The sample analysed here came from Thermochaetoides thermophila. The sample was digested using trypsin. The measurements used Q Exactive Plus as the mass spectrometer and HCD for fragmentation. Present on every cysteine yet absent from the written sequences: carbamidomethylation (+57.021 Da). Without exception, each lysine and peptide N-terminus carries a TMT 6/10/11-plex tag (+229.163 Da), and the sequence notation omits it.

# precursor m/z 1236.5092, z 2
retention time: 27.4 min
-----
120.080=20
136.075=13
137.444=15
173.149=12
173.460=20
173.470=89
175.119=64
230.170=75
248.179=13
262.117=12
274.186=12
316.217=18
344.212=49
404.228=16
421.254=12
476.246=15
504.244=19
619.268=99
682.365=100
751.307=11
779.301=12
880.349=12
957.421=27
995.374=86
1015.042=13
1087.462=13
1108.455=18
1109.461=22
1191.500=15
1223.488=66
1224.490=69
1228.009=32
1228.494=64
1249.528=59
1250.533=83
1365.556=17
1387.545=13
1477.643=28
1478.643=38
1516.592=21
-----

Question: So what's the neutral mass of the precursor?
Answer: 2471.004 Da, the result of (m/z minus 1.00728) times 2.

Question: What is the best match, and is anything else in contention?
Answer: NCDCTDLDYECDFNFVR, near certain

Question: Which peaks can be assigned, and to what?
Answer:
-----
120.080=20 immonium F
136.075=13 immonium Y
137.444=15 ?
173.149=12 ?
173.460=20 ?
173.470=89 ?
175.119=64 y(1)
230.170=75 whole tag
248.179=13 ?
262.117=12 FN internal
274.186=12 y(2)
316.217=18 a(1)
344.212=49 b(1)
404.228=16 y(3)-NH3
421.254=12 y(3)
476.246=15 a(2)
504.244=19 b(2)
619.268=99 b(3)
682.365=100 y(5)
751.307=11 a(4)
779.301=12 b(4)
880.349=12 b(5)
957.421=27 y(7)
995.374=86 b(6)
1015.042=13 ?
1087.462=13 ?
1108.455=18 b(7)
1109.461=22 b(7) iso1
1191.500=15 ?
1223.488=66 b(8)
1224.490=69 b(8) iso1
1228.009=32 ?
1228.494=64 ?
1249.528=59 y(9)
1250.533=83 y(9) iso1
1365.556=17 ?
1387.545=13 ?
1477.643=28 y(11)
1478.643=38 y(11) iso1
1516.592=21 ?
-----

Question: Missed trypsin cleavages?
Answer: The peptide contains none.